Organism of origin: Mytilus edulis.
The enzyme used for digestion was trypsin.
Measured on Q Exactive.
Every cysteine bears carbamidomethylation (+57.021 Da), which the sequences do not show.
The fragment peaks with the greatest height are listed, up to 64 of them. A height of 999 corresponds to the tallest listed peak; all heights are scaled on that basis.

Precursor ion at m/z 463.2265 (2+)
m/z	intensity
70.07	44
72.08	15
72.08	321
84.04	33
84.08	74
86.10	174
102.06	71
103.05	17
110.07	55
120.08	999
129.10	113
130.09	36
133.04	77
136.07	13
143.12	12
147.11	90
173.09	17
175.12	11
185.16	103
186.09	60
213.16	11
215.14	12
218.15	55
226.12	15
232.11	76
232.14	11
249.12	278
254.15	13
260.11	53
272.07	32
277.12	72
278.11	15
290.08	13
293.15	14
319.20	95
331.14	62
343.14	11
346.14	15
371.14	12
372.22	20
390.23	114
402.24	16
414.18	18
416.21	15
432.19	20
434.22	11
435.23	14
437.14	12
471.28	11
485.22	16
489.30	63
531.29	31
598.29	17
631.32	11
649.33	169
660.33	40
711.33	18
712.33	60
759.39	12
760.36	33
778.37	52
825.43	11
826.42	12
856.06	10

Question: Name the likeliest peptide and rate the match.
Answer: FECVATAK
Match confidence: 99%

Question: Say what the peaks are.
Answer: F immonium = 120.08; V immonium = 72.08; a(2) = 249.12; y(6) = 649.33; y(4) = 390.23; y(1)-H2O = 129.10; y(3) = 319.20; y(1) = 147.11; C(cam) immonium = 133.04; int. CV-CO = 232.11; K-NH3 immonium = 84.08; b(2) = 277.12; E immonium = 102.06; y(5) = 489.30; int. CVA = 331.14; y(2) = 218.15; int. CV = 260.11; y(7) = 778.37; y(1)-NH3 = 130.09; E-H2O immonium = 84.04; y(7)-H2O = 760.36; int. EC-H2O = 272.07; y(4)-H2O = 372.22; int. CVAT = 432.19; int. AT = 173.09; int. EC = 290.08; b(3) = 437.14; y(6)-H2O = 631.32

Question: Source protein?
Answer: NCAM (MEDL_9544, A0A8S3QLI7), residues 223 to 230.